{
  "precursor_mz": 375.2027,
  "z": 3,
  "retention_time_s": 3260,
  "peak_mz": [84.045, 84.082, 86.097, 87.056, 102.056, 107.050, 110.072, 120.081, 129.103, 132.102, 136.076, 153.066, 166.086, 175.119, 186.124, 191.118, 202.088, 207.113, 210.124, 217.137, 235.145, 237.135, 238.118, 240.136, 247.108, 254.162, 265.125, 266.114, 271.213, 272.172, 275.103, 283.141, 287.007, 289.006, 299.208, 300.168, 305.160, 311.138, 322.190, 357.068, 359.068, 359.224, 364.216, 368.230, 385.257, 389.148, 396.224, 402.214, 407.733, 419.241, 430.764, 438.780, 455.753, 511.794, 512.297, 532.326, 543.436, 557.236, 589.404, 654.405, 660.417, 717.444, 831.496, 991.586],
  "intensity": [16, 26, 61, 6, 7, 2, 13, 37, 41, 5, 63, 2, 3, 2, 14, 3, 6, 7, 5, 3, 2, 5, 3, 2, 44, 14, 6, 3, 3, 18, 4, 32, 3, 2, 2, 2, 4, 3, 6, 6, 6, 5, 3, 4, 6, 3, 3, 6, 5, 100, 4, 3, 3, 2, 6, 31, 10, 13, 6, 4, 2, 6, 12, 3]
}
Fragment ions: {"y1": 166.09, "y2": 322.19, "y3": 419.24, "y3^2": 210.12, "y4": 532.33, "y5": 660.42, "y6": 717.44, "y6^2": 359.22, "y7": 831.50, "y2-NH3": 305.16, "y3-NH3": 402.21, "y7-NH3^2": 407.73, "b2-H2O": 275.10, "b3-H2O": 389.15, "a1": 102.06, "GK internal": 186.12, "PR internal": 254.16, "GKI internal": 299.21, "NGK internal": 300.17, "immonium E-H2O": 84.05, "immonium K-NH3": 84.08, "immonium L/I": 86.10, "immonium N": 87.06, "immonium F": 120.08, "immonium Y": 136.08}
Leading candidate: EYNGKIPRF (99%)
Modifications: none
Molecular formula: C52H78N14O14
Precursor error: +3.6 ppm
Protein match: Semaphorin-7A (SEMA7A, O75326)
Observed mass: 1122.586 Da

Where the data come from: The sample originates from Homo sapiens. Experimental condition: extract: MHC class I immunoprecipitated peptides. Note that the peptides were measured with no protease digestion. Acquired on orbitrap.